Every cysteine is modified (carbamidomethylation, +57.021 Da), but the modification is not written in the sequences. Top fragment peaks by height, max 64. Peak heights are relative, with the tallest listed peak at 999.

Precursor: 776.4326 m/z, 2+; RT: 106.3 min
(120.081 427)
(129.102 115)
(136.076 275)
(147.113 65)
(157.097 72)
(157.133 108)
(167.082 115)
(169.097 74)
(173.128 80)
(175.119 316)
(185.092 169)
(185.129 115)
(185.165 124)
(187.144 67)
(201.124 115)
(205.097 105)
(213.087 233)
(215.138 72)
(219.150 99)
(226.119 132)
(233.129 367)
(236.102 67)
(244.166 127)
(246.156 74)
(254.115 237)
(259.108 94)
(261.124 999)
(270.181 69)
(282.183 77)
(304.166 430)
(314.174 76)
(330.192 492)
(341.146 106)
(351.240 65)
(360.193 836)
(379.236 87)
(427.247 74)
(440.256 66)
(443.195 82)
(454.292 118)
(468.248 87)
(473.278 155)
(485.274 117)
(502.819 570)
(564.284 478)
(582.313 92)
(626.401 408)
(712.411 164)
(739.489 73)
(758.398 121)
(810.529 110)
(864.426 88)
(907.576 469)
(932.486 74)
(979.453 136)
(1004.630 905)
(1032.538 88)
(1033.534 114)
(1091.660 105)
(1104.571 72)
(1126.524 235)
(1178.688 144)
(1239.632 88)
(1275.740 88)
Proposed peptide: [Acetyl]-SFPSSPPALPAIVAR
How sure: 99%
Calculated monoisotopic mass: 1550.8457 Da | Precursor error: +3.2 ppm | Cleavages seen: 10 of 14 | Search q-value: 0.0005 | Species: Mycobacterium tuberculosis | Precursor neutral mass: 1550.851 Da
Marked peaks: 120.081 -> imm(F); 175.119 -> y1; 246.156 -> y2; 259.108 -> b2-H2O; 282.183 -> int. PAL; 379.236 -> int. PPAL; 443.195 -> b4-H2O; 454.292 -> y9++; 502.819 -> y10++; 626.401 -> y6; 739.489 -> y7; 810.529 -> y8; 907.576 -> y9; 1004.630 -> y10; 1091.660 -> y11; 1178.688 -> y12; 1275.740 -> y13

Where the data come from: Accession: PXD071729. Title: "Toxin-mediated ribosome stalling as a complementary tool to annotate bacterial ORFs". Sample from Mycobacterium tuberculosis H37Rv. Proteins were digested with trypsin. Instrument for these spectra: Orbitrap Eclipse.